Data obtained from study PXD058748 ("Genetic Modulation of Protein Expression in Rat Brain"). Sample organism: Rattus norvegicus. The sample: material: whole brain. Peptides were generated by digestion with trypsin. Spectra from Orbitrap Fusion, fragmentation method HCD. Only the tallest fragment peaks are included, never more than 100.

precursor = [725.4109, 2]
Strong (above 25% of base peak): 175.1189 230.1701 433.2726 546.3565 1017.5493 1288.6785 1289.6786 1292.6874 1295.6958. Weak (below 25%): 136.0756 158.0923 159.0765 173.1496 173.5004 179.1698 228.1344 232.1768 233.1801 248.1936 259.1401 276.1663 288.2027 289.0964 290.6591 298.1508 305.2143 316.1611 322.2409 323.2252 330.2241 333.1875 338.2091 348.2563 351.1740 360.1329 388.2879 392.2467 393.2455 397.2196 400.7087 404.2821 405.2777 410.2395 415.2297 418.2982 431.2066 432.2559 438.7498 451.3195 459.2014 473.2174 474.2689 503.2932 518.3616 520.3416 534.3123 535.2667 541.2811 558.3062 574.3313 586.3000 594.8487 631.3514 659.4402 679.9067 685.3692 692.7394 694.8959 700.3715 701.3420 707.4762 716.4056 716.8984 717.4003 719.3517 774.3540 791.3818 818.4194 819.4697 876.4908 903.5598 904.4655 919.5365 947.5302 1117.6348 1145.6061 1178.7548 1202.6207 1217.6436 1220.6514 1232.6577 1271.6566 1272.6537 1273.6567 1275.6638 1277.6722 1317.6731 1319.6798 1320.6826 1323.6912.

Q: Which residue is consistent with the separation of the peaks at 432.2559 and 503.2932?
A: The gap equals 71.0373 and corresponds to alanine (A), which has a residue mass of 71.0371.

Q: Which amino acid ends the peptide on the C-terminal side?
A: The residue is arginine (R).

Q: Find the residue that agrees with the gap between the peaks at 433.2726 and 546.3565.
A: That is a gap of 113.0839, so it matches leucine or isoleucine (L/I) (residue mass 113.0841).

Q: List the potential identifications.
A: [+304.2071]-QLLC[+57.0215]GAAVGTR
Estimated probability: 99%
Alternatives: none found

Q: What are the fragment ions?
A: 158.0923 is y1-NH3+ | 175.1189 is y1+ | 228.1344 is AVG internal | 259.1401 is y2-NH3+ | 276.1663 is y2+ | 289.0964 is C[+57.0215]GA internal | 305.2143 is cleaved tag | 316.1611 is y3-NH3+ | 333.1875 is y3+ | 360.1329 is C[+57.0215]GAA internal | 405.2777 is a1+ | 415.2297 is y4-NH3+ | 432.2559 is y4+ | 433.2726 is b1+ | 503.2932 is y5+ | 518.3616 is a2+ | 546.3565 is b2+ | 574.3313 is y6+ | 631.3514 is y7+ | 659.4402 is b3+ | 716.4056 is parent-H2O++ | 716.8984 is parent-NH3++ | 717.4003 is parent-NH3++ isotope | 774.3540 is y8-NH3+ | 791.3818 is y8+ | 819.4697 is b4+ | 876.4908 is b5+ | 904.4655 is y9+ | 919.5365 is a6+ | 947.5302 is b6+ | 1017.5493 is y10+ | 1117.6348 is b8+

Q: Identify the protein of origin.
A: Inosine-5'-monophosphate dehydrogenase 1 (Impdh1, D3ZLZ7), residues 243 to 253.

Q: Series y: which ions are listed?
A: y1, y2, y3, y4, y5, y6, y7, y8, y9 and y10.

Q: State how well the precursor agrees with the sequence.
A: The error is -1.5 ppm relative to the theoretical m/z of 725.4120.